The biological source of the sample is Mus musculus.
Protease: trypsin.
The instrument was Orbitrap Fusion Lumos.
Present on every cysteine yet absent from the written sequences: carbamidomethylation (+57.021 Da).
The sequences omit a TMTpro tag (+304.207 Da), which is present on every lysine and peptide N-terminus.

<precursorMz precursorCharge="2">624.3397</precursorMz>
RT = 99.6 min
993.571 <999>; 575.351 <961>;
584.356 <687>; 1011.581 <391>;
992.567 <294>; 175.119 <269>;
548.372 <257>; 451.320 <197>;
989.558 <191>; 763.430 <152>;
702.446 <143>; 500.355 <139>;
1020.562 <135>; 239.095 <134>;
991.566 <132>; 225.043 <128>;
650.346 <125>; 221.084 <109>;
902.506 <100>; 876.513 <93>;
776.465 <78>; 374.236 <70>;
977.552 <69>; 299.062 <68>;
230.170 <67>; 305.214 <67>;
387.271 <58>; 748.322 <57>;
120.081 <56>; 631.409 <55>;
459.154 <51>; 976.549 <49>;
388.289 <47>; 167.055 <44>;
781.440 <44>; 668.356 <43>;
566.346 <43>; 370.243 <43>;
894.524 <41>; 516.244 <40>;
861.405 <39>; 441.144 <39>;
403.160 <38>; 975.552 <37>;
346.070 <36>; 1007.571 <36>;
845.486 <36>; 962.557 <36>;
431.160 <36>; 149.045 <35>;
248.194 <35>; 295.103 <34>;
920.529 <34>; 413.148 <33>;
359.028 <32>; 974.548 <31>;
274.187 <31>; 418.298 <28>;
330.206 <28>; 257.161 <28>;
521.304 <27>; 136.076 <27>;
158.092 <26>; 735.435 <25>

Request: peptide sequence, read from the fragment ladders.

Converting the precursor at m/z 624.3397 (2+) to neutral mass gives 1246.665 Da.

y-ion series, C-terminus onward, starting at 19.018 (water plus a proton):
y1 175.119: +156.101 = R
y2 274.187: +99.068 = V
y3 387.271: +113.084 = L/I
y4 500.355: +113.084 = L/I
y6 776.465: +276.110 = perhaps E + F (order unknown)
Spacing between the final y ion and MH+: 471.21 = S(+79.97) with the terminal +304.21

b ions read from the N-terminal end; the starting point is a proton (1.007):
b 748.322: +747.315 = a gap (residues unknown)
b 861.405: +113.083 = L/I
MH+ minus water minus the last b ion: 368.26 = a gap (residues unknown)

Together the steps give S(+79.97){276.110}LLVR, with each open stretch written as its mass. Leu and Ile weigh the same, so both are written L.

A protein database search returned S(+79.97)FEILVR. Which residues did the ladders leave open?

FE weighs 276.111, for the gap of 276.110.
Its calculated mass is 1246.665 Da, and the precursor gives 1246.665.

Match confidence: 90%
Next best: S(+79.97)FELLVR, probability 10%
Fragment annotation for the leading candidate: 120.081 is imm(F) | 158.092 is y1-NH3 | 175.119 is y1 | 257.161 is y2-NH3 | 274.187 is y2 | 305.214 is cleaved tag | 370.243 is y3-NH3 | 387.271 is y3 | 500.355 is y4 | 521.304 is b2-H3PO4 | 575.351 is precursor-H3PO4++ | 650.346 is b3-H3PO4 | 748.322 is b3 | 763.430 is b4-H3PO4 | 776.465 is y6 | 861.405 is b4 | 876.513 is b5-H3PO4